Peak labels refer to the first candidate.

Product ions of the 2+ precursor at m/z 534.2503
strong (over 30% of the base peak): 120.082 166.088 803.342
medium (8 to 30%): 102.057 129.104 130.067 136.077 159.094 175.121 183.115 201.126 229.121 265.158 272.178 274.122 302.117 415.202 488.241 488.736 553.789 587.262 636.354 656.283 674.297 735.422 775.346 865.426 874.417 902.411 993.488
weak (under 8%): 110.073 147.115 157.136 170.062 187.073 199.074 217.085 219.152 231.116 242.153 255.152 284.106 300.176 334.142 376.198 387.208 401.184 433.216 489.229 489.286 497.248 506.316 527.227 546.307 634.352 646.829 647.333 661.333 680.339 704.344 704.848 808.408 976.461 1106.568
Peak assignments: [(166.088, "y1"), (265.158, "y2"), (401.184, "b3"), (587.262, "b4"), (674.297, "b5"), (803.342, "b6"), (902.411, "b7"), (656.283, "b5-H2O"), (775.346, "a6"), (874.417, "a7"), (199.074, "internal SE-H2O"), (201.126, "internal EV-CO"), (217.085, "internal SE"), (229.121, "internal EV"), (274.122, "internal WS"), (102.057, "immonium E"), (120.082, "immonium F"), (159.094, "immonium W")]
Shortlist:
  RDEWSEVF, probability 99%
Molecular formula: C48H66N12O16
Monoisotopic mass: 1066.4720 Da
Matched intensity: 53%
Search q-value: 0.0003
Taxon: Carnobacterium maltaromaticum
Order not shown by the fragments: R1-E3
Probable second peptide in the scan: EGFVFLSNR, charge 2, m/z 534.78; its peaks: y1 175.121, b2 187.073, b3 334.142, y3 376.198, b4 433.216, y4 489.286, y5 636.354, y6 735.422

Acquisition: The sample: material: bacterial cells; medium: meat simulation medium; time: exponential growth phase. Peptides were produced with trypsin as the protease. Instrument = Q Exactive HF-X; fragmentation = HCD.